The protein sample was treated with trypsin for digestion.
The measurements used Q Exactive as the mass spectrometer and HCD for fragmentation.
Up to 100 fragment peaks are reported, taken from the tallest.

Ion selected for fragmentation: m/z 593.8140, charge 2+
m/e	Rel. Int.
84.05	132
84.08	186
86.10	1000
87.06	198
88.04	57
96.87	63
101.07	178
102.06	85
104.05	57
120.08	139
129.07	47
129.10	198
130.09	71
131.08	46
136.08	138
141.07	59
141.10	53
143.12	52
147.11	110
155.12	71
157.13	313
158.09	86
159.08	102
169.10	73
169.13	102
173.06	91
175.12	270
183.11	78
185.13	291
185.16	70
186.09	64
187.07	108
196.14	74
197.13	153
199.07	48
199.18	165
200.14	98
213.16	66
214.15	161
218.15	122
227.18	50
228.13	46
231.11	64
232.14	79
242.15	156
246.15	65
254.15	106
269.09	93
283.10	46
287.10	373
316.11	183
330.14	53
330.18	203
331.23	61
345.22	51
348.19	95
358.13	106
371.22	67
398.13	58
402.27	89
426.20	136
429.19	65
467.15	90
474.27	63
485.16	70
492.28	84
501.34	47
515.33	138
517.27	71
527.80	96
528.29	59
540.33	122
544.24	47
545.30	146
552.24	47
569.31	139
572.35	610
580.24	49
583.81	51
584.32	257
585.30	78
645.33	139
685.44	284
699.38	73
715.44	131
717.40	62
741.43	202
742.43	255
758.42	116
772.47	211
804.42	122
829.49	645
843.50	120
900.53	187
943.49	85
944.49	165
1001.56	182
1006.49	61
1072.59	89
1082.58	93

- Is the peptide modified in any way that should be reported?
  Nope.

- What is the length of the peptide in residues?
  It contains 13 residues.

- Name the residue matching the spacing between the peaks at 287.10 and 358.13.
  The observed gap, 71.03, agrees with the residue mass of alanine (A), 71.04.

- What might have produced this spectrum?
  {"DGNAGSIGGLVAR": "near certain"}

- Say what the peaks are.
  86.10 L/I immonium; 829.49 y9; 572.35 y6; 287.10 b3; 685.44 y7; 175.12 y1; 772.47 y8; 87.06 N immonium; 900.53 y10; 515.33 y5; 358.13 b4; 269.09 b3-18; 173.06 b2; 158.09 y1-17; 585.30 precursor-17(2+); 485.16 b6-17; 246.15 y2; 398.13 b5-17; 88.04 a1; 330.14 a4; 345.22 y3; 228.13 int(IGG)
Probable co-eluting peptide: QLSDPVALEGR (2+, m/z 592.82): 232.14 y2; 242.15 b2; 474.27 y4; 545.30 y5; 741.43 y7; 943.49 y9